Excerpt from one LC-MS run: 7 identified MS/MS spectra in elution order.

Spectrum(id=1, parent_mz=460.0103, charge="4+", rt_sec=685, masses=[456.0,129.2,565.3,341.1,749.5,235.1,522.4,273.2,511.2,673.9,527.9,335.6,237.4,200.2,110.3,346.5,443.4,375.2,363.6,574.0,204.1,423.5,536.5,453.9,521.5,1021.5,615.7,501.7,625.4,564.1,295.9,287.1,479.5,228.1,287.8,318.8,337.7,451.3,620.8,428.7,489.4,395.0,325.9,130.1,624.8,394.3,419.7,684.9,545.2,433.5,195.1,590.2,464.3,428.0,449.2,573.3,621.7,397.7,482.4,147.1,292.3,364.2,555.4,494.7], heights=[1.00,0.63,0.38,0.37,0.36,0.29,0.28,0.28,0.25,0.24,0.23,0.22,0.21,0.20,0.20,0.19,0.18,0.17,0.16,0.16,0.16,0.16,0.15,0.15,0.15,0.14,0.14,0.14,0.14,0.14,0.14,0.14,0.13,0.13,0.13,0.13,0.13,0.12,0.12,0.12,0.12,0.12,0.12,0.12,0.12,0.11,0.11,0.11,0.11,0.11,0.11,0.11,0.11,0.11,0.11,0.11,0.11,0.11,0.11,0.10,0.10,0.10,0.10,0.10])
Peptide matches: {"AVLGIEPNARVEVDLGGK": "90%"}
Elemental formula: C80H137N23O26; Explained intensity: 23%
Annotated peaks: 129.2 y1-H2O; 147.1 y1; 204.1 y2; 341.1 b4; 433.5 b9^2; 511.2 b10^2; 522.4 y10^2; 565.3 b6-H2O; 625.4 b12^2; 1021.5 b10

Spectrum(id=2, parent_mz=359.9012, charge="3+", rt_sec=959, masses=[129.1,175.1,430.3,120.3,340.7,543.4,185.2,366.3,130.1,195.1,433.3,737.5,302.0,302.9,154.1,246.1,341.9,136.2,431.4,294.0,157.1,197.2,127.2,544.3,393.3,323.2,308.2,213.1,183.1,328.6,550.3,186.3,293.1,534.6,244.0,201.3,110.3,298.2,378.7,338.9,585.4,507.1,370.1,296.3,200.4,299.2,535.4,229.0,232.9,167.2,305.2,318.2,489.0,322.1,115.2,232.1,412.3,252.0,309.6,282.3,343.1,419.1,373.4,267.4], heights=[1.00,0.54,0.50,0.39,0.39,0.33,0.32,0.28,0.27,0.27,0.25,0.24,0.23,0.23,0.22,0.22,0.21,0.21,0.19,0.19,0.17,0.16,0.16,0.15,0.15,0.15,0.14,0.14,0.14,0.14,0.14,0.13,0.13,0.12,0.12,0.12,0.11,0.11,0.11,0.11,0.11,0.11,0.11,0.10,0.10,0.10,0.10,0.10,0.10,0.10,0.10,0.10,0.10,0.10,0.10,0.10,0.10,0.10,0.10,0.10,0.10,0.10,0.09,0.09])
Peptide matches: {"VLKGHIAIAR": "99%"}
Elemental formula: C49H88N16O11; Explained intensity: 30%
Annotated peaks: 157.1 y1-H2O; 175.1 y1; 185.2 a2; 213.1 b2; 246.1 y2; 340.7 y6^2; 412.3 y4-H2O; 430.3 y4; 431.4 y4 iso1; 433.3 y8^2; 543.4 y5; 544.3 y5 iso1; 737.5 y7

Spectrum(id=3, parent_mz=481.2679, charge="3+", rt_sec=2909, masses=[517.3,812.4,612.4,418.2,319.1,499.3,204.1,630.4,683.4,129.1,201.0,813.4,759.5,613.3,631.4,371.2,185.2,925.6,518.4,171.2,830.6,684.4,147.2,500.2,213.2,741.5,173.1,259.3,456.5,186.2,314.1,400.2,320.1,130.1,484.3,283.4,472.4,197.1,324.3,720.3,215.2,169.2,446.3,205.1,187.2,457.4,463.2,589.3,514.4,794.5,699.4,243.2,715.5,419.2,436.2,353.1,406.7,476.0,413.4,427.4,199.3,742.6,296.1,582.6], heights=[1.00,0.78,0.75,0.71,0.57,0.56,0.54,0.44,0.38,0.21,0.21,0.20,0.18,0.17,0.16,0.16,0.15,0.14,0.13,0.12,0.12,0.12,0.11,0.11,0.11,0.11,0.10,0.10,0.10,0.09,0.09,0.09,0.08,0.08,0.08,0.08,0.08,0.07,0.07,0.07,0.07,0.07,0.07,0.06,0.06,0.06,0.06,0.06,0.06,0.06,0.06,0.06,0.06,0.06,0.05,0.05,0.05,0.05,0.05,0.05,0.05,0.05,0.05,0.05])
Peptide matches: {"KPDSAIAEIVVDGK": "99%"}
Elemental formula: C63H108N16O22; Explained intensity: 74%
Annotated peaks: 129.1 y1-H2O; 147.2 y1; 171.2 b3^2; 204.1 y2; 259.3 y5^2; 319.1 y3; 324.3 b3-NH3; 400.2 y4-H2O or a4; 418.2 y4; 419.2 y4 iso1; 472.4 y9^2; 499.3 b5; 500.2 b5 iso1; 517.3 y5; 518.4 y5 iso1; 612.4 b6; 613.3 b6 iso1; 630.4 y6; 631.4 y6 iso1; 683.4 b7; 684.4 b7 iso1; 759.5 y7; 794.5 b8-H2O; 812.4 b8; 813.4 b8 iso1; 830.6 y8; 925.6 b9 or y9-H2O

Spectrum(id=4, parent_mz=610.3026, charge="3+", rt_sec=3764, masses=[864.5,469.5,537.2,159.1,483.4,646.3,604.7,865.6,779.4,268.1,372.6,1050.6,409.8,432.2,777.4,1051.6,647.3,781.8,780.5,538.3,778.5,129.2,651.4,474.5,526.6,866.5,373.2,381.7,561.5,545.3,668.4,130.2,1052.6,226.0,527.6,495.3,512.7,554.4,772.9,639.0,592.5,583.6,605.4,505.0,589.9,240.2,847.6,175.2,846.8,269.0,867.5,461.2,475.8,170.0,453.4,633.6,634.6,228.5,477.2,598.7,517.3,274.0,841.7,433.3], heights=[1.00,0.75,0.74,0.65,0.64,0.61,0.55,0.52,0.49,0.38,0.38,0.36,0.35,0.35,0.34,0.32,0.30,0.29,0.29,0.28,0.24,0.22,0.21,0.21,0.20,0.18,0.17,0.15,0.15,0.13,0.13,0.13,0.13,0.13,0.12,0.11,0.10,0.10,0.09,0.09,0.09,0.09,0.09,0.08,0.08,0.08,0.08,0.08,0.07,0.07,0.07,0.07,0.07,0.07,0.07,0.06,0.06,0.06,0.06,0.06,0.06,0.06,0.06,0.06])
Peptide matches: {"[Gln->pyro-Glu]-QRPGDNKWSMTIWAR": "99%"}
Elemental formula: C81H121N25O22S; Explained intensity: 61%
Annotated peaks: 159.1 imm W; 175.2 y1; 240.2 a2; 268.1 b2; 432.2 y3; 433.3 y3 iso1; 483.4 b8^2; 526.6 b9^2; 537.2 b5; 538.3 b5 iso1; 545.3 y4; 589.9 y9^2; 592.5 b10^2; 604.7 parent-H2O^3; 646.3 y5; 647.3 y5 iso1; 651.4 b6; 777.4 y6; 779.4 b7; 780.5 b7 iso1; 781.8 y13^2; 864.5 y7; 865.6 y7 iso1; 1050.6 y8

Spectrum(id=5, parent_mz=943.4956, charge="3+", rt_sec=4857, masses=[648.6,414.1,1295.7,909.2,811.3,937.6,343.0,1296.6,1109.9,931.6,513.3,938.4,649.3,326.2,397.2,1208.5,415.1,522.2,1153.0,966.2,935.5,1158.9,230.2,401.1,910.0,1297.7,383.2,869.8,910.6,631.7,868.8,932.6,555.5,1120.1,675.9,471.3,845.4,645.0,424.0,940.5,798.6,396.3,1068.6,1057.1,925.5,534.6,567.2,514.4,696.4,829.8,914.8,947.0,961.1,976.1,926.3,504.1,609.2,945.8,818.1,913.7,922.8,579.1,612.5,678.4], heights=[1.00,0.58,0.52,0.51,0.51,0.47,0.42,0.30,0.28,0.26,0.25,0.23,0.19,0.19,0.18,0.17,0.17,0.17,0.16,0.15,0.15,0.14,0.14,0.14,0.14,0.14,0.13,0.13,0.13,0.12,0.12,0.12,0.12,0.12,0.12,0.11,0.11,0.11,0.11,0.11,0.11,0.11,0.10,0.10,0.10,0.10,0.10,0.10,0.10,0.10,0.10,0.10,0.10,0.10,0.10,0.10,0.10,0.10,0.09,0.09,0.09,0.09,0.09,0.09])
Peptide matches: {"NDLAVVGETLPVPIDPPAGKPLSEEDR": "90%"}
Elemental formula: C124H202N32O43; Explained intensity: 51%
Annotated peaks: 230.2 b2; 343.0 b3; 396.3 b4-H2O; 397.2 b4-NH3; 401.1 y3-H2O; 414.1 b4; 415.1 b4 iso1; 513.3 b5; 514.4 b5 iso1; 612.5 b6; 648.6 y12^2; 811.3 y15^2; 845.4 y7; 909.2 y17^2; 937.6 parent-H2O^3; 1158.9 y22^2; 1208.5 y23^2 or b12; 1295.7 y12; 1296.6 y12 iso1

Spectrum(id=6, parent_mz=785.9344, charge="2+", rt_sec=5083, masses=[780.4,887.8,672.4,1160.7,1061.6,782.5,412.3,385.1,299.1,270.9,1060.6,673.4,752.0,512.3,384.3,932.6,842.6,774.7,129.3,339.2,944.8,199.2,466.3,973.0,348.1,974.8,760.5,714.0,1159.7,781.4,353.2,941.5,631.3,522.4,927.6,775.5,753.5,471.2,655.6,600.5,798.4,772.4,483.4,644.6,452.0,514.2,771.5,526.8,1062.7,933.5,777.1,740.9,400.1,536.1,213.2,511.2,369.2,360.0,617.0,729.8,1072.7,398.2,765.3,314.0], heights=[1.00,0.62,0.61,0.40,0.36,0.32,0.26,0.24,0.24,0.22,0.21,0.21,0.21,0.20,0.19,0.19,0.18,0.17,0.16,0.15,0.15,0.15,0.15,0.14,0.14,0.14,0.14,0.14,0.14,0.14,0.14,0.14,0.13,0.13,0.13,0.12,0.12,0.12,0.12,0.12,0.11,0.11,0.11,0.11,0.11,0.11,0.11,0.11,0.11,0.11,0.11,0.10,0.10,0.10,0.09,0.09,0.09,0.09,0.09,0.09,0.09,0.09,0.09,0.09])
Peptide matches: {"AGGLLVQFLPTSPDR": "90%"}
Elemental formula: C71H115N19O21; Explained intensity: 22%
Annotated peaks: 129.3 b2; 299.1 b4; 384.3 a5 or y7-H2O^2; 412.3 b5; 483.4 a6; 672.4 y6; 673.4 y6 iso1; 777.1 parent-H2O^2; 932.6 y8; 933.5 y8 iso1; 1060.6 y9; 1159.7 y10

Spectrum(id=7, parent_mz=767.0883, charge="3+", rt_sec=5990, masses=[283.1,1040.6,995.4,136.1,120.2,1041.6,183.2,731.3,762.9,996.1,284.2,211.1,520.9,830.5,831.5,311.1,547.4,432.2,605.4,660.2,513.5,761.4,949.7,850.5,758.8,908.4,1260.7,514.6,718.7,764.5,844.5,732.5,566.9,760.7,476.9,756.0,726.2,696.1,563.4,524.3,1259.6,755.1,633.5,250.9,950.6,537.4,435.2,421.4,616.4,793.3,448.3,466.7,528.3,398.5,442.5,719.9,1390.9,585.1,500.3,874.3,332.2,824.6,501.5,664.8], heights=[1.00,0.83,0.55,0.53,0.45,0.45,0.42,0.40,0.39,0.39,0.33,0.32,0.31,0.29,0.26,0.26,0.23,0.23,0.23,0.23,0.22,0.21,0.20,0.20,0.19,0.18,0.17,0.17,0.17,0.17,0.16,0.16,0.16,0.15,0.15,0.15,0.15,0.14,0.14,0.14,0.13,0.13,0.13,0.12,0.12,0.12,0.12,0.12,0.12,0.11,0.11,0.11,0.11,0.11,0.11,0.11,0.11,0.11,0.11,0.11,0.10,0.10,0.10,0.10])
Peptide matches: {"FYSSGALLAHLVPIVALDAEGR": "99%"}
Elemental formula: C106H167N27O30; Explained intensity: 48%
Annotated peaks: 120.2 imm F; 136.1 imm Y; 283.1 a2; 311.1 b2; 432.2 y4; 520.9 y10^2; 547.4 y5; 660.2 y6; 726.2 b7; 731.3 y7; 732.5 y7 iso1; 761.4 parent-H2O^3; 830.5 y8; 844.5 y16^2; 908.4 y18^2; 995.4 y20^2; 1040.6 y10; 1041.6 y10 iso1; 1259.6 b12

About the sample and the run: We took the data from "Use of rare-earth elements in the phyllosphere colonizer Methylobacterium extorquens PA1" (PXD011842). Material from Methylorubrum extorquens PA1 was analysed. Experimental condition: strain: PA1; material: bacterial cells; setting: in planta (Arabidopsis thaliana phyllosphere). enzyme=trypsin. The instrument in this experiment was Orbitrap Fusion; ions were fragmented by HCD. The fragment scans are low resolution (about ±0.5 m/z).